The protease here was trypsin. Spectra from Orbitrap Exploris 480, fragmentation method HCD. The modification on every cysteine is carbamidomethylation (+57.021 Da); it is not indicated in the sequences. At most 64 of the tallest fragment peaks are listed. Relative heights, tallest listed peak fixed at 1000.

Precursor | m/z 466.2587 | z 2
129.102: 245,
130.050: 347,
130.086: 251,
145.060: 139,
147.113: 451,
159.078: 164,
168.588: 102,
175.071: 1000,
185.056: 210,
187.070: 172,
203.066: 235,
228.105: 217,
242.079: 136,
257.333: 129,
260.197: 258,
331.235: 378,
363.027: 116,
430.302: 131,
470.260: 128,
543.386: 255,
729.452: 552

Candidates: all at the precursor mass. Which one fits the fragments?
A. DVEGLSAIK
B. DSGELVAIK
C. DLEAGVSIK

Choose B, DSGELVAIK.

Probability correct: 99%
Peak identities: 175.071 [a2], 729.452 [y7], 147.113 [y1], 331.235 [y3], 260.197 [y2], 543.386 [y5], 130.086 [y1-NH3], 129.102 [y1-H2O], 203.066 [b2], 185.056 [b2-H2O], 187.070 [internal-GE], 159.078 [internal-GE-CO], 145.060 [internal-SG], 242.079 [b3-H2O], 430.302 [y4]